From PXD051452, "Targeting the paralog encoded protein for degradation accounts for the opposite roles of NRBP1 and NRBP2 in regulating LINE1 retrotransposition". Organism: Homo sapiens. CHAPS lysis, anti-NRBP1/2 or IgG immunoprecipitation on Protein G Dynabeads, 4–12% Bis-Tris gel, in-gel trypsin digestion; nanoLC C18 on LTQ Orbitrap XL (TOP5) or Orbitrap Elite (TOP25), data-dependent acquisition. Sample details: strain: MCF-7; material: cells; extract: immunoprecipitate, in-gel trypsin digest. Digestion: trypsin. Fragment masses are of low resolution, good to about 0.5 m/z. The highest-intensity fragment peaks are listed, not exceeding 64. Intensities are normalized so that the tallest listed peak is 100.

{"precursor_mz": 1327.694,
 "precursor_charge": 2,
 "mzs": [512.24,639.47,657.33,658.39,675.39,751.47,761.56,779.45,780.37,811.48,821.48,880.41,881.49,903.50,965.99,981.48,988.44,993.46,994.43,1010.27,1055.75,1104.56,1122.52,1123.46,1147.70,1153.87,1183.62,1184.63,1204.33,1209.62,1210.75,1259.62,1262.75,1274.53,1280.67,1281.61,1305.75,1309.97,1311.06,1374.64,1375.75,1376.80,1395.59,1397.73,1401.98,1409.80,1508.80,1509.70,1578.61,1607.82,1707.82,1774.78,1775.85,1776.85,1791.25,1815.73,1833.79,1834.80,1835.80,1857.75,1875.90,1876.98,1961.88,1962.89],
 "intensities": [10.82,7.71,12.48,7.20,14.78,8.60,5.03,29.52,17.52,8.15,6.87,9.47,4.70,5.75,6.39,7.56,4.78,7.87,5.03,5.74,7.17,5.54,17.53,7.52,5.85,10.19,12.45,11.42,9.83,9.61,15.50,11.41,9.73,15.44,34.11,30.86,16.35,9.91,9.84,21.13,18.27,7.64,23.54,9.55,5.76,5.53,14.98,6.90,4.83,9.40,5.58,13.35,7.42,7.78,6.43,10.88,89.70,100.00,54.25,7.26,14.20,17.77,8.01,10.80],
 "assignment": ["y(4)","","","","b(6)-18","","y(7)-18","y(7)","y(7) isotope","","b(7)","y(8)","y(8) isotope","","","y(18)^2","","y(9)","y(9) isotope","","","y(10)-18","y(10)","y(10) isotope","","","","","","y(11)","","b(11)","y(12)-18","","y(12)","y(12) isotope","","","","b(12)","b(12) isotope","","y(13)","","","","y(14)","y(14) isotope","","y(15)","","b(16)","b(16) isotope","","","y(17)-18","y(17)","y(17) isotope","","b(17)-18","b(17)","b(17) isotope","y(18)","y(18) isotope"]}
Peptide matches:
- TFTVTE[Methyl]KPEVIDASELTPAVTTYK, probability 80%